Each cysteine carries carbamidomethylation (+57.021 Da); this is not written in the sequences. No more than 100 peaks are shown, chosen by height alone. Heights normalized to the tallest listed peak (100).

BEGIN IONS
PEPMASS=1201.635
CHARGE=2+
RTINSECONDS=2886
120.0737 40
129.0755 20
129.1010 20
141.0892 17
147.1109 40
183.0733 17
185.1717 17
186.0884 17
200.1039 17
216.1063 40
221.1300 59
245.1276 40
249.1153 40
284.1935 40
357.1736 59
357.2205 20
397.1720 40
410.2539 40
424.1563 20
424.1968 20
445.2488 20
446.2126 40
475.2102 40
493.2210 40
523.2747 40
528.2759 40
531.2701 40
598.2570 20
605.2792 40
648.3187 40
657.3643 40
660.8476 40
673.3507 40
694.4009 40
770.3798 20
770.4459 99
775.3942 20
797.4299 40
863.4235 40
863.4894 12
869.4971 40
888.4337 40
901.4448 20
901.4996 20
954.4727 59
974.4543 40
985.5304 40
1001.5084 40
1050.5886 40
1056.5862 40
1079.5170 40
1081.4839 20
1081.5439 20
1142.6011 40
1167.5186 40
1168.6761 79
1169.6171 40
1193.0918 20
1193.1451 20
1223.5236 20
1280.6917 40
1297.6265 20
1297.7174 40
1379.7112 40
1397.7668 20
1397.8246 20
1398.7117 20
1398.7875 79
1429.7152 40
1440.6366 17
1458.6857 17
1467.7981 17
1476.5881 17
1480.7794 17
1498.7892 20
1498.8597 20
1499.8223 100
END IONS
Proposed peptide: TFQDLGLETTQLADVLFTYVK
Match probability: 90%
Modified residues: none | Chemical formula: C111H172N24O35 | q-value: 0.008 | Measured neutral mass: 2401.255 Da
Annotated peaks: 147.1109: y1+ | 657.3643: y5+ | 770.4459: y6+ | 869.4971: y7+ | 1168.6761: y10+ | 1397.7668: y12+ | 1498.7892: y13+ | 605.2792: b5+ | 775.3942: b7+ | 129.1010: y1-H2O+ | 1480.7794: y13-H2O+ | 1142.6011: y20-NH3++ | 221.1300: a2+ | 1193.0918: parent-NH3++

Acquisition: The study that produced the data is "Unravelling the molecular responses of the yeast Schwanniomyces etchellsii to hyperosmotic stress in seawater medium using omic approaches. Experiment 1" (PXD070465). Sample details: organism: Schwanniomyces etchellsii; strain: CECT 11406; material: yeast cells. Proteins were proteolysed with trypsin. Acquired on TripleTOF 6600+.